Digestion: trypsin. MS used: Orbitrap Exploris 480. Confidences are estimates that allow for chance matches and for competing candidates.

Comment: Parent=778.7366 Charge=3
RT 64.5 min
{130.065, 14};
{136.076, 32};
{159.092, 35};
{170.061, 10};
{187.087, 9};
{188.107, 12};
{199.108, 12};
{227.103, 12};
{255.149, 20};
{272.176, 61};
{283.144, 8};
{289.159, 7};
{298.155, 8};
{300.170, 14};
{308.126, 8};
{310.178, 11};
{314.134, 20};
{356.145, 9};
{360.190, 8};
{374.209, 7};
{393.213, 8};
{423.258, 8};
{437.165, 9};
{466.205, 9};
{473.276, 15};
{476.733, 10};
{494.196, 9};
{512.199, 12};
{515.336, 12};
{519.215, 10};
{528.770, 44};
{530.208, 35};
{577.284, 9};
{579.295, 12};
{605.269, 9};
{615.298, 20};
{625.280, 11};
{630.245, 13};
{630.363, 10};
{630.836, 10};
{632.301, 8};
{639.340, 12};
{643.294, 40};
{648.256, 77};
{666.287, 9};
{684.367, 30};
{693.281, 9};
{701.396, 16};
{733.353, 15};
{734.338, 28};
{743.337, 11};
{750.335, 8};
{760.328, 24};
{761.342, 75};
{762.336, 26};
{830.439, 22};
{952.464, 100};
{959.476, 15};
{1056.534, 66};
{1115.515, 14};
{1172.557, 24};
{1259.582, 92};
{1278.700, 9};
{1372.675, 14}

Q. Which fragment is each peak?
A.
- y2 +NR, 289.159
- y4 +IL, 515.336
- y5 +D, 630.363
- y6 +A, 701.396
- y7 +E, 830.439
- y8 +E, 959.476
- y9 +P, 1056.534
- y9++, 528.770
- y10++ +T, 579.295
- b3 +LPY, 374.209
- b4 +V, 473.276
- b6 +PN, 684.367
- internal PEE, 356.145
- internal PYV, 360.190
- internal PPPT, 393.213
- immonium Y, 136.076

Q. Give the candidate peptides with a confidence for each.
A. LPYVPNPPPTTTPEEADILNR (very high)